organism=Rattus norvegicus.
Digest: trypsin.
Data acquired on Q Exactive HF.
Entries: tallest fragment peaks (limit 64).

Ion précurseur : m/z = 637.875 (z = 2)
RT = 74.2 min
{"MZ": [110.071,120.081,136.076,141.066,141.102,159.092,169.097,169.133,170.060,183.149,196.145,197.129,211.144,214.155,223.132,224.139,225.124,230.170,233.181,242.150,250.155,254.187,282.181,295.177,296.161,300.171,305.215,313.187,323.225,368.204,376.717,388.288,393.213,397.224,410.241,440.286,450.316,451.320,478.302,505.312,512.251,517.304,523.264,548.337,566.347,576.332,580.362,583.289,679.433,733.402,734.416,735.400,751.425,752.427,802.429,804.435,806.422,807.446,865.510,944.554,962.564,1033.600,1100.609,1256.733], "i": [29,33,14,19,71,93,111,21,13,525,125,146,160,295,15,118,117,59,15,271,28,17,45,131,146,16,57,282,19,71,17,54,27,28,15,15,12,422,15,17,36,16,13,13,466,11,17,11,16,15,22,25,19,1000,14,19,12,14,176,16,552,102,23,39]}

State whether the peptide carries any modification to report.
Yes, record a TMTpro tag on K8.

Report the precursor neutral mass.
Evaluating 2 × (m/z − 1.00728) gives 1273.735 Da.

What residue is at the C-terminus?
Lysine (K).

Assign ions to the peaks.
451.320 is y1, 566.347 is y2, 752.427 is y3, 865.510 is y4, 962.564 is y5, 1033.600 is y6, 517.304 is y6(2+), 242.150 is b2, 313.187 is b3, 410.241 is b4, 548.337 is y2-18, 734.416 is y3-18, 735.400 is y3-17, 944.554 is y5-18, 224.139 is b2-18, 225.124 is b2-17, 295.177 is b3-18, 296.161 is b3-17, 393.213 is b4-17, 505.312 is b5-18, 806.422 is b7-18, 214.155 is a2, 141.102 is AP-28 internal, 169.097 is AP internal, 183.149 is PI-28 internal, 211.144 is PI internal, 282.181 is LAP internal, 300.171 is IW internal, 397.224 is PIW internal, 512.251 is PIWD internal, 159.092 is immonium W, 305.215 is whole tag

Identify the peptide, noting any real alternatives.
QLAPIWDK(+304.21), probability 99%

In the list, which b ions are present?
b2, b3 and b4.

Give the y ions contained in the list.
y1, y2, y3, y4, y5 and y6.